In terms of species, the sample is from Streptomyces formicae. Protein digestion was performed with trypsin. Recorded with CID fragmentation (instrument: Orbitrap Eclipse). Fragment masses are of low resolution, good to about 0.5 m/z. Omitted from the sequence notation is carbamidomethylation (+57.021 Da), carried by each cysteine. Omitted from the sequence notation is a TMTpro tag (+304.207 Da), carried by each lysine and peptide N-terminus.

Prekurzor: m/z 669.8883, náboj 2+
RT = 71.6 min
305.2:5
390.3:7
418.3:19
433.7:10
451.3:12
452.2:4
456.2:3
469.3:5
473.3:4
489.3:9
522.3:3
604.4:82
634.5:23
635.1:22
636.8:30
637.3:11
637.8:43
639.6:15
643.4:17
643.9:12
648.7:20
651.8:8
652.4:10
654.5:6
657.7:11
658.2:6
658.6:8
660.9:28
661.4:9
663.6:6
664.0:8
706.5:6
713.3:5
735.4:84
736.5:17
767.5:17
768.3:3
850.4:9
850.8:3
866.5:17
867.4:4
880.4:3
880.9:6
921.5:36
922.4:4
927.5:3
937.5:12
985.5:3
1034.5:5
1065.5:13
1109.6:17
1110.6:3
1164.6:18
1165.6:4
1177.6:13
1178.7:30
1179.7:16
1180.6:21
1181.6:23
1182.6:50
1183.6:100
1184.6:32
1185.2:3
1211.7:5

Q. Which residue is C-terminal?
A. R (arginine).

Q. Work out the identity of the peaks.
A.
m/z 390.3: a1
m/z 418.3: b1
m/z 456.2: y4-NH3
m/z 473.3: y4
m/z 489.3: b2
m/z 604.4: b3
m/z 660.9: parent-H2O 2+
m/z 735.4: y6
m/z 736.5: y6 iso1
m/z 767.5: b4
m/z 850.4: y7
m/z 866.5: b5
m/z 867.4: b5 iso1
m/z 921.5: y8
m/z 922.4: y8 iso1
m/z 937.5: b6
m/z 1065.5: b7
m/z 1164.6: b8
m/z 1165.6: b8 iso1

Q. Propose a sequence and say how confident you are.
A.
  LADYVAQVR (99%)